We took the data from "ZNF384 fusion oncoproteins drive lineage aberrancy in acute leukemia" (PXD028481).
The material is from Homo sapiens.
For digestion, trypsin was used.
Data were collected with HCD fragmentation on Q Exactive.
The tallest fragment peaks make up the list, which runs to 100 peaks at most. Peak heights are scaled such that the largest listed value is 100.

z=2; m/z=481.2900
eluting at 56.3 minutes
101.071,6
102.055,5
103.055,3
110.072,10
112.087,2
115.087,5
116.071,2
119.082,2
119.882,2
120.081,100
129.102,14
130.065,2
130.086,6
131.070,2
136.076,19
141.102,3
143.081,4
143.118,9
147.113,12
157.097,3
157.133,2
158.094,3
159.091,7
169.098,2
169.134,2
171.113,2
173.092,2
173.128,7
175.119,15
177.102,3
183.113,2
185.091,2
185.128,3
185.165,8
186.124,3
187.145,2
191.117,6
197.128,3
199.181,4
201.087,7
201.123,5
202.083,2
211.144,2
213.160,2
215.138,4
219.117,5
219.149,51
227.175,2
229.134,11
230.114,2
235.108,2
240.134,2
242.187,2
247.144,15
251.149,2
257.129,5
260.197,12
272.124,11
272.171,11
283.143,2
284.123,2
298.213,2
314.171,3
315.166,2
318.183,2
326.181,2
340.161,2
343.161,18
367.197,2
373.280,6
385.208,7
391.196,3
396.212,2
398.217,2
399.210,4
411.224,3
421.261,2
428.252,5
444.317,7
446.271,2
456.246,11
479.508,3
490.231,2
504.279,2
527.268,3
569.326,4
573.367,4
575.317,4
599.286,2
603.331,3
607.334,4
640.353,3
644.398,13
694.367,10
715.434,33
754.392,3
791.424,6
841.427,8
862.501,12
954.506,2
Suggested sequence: VFAAEALLK [high, 99%]
Molecular formula: C46H76N10O12
Calculated monoisotopic mass: 960.5644 Da
Taxon: Homo sapiens
Residues whose order the peaks leave open: A4-E5
Peak assignments: 102.055 immonium E, 115.087 int AA-28, 120.081 immonium F, 129.102 y1-18, 130.086 y1-17, 143.081 int AA, 147.113 y1, 157.133 int AL-28, 173.092 int AE-28, 185.128 int AL, 199.181 int LL-28, 201.087 int AE, 219.149 a2, 227.175 int LL, 229.134 b2-18, 242.187 y2-18, 247.144 b2, 260.197 y2, 272.124 int AAE, 298.213 int ALL, 314.171 int EAL, 318.183 b3, 343.161 int AAEA, 373.280 y3, 385.208 int AEAL, 444.317 y4, 644.398 y6, 715.434 y7, 862.501 y8